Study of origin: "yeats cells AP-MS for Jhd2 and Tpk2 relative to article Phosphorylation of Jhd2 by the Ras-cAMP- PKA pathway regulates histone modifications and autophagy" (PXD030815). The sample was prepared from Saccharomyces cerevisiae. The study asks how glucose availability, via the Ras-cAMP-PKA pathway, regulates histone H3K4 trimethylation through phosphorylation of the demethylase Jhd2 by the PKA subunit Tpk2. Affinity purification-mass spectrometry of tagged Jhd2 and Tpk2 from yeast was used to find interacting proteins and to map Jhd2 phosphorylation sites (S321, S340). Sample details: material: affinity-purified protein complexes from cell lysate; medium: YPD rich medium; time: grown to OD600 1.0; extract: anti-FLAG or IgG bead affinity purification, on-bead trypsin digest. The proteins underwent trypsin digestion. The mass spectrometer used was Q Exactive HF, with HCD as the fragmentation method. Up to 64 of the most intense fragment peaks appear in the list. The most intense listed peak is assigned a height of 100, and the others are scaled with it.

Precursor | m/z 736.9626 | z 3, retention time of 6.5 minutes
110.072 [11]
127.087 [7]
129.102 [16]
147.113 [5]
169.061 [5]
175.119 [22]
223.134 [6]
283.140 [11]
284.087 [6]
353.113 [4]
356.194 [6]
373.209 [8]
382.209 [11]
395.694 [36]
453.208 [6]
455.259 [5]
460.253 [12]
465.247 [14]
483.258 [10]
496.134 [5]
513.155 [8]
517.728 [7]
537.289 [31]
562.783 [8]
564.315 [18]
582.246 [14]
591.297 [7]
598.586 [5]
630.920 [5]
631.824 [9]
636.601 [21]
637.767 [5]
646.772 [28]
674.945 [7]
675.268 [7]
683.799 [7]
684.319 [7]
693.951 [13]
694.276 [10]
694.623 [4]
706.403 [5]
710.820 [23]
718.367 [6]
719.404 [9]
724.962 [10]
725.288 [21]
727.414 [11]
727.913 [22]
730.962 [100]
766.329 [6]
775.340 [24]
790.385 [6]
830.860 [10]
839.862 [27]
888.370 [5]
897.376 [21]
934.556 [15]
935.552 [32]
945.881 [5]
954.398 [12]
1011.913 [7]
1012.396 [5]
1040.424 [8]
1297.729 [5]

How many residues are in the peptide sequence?
18 residues in total.

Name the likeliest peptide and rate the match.
1. EGDNDEEKEEEDSEENRR | 99%

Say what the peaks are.
169.061 -> b2-H2O, 175.119 -> y1, 223.134 -> y3++, 284.087 -> b3-H2O, 395.694 -> y6++, 453.208 -> y7++, 513.155 -> b5-H2O, 517.728 -> y8++, 582.246 -> y9++, 636.601 -> y15+++, 637.767 -> y10-H2O++, 646.772 -> y10++, 674.945 -> y16+++, 693.951 -> y17+++, 710.820 -> y11++, 730.962 -> precursor-H2O+++, 766.329 -> y12-H2O++, 775.340 -> y12++, 790.385 -> y6, 830.860 -> y13-H2O++, 839.862 -> y13++, 897.376 -> y14++, 945.881 -> y15-NH3++, 954.398 -> y15++, 1011.913 -> y16++, 1040.424 -> y17++